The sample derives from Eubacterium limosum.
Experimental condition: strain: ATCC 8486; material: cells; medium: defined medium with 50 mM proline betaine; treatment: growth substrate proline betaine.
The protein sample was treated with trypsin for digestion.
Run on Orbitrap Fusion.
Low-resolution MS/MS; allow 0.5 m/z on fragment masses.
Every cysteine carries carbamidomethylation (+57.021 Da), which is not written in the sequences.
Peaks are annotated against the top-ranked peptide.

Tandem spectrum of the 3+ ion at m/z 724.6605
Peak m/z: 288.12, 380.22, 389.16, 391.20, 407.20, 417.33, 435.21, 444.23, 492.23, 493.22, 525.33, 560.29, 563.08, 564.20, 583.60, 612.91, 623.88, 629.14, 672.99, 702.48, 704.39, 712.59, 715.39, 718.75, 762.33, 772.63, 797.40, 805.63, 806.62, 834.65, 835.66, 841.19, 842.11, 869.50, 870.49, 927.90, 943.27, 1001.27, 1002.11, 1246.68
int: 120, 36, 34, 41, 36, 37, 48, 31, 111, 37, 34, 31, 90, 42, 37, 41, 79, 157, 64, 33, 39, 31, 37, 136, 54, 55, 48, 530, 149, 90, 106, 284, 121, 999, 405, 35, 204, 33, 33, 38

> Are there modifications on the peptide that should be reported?
No modifications to list.

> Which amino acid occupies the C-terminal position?
It is arginine (R).

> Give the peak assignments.
869.50 -> y15++; 805.63 -> y13++; 841.19 -> y14++; 943.27 -> y16++; 629.14 -> y16+++; 718.75 -> prec-H2O+++; 288.12 -> b3; 492.23 -> b5; 563.08 -> b6; 772.63 -> b14++; 435.21 -> b4; 564.20 -> b6 M+1; 704.39 -> y11++; 493.22 -> b5 M+1; 407.20 -> a4; 525.33 -> y8++

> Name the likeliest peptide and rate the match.
DGDFGASDLMNYTRPEVER
Match confidence: secure, 99%

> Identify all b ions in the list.
b3, b4, b5, b6 and b14.

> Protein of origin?
3-isopropylmalate dehydrogenase (leuB, A0ABT5UT81), residues 149 to 167.

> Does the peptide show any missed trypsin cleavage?
No site was missed.

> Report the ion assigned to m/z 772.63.
The peak at m/z 772.63 is b14++: the first 14 residues (DGDFGASDLMNYTR), charge 2+.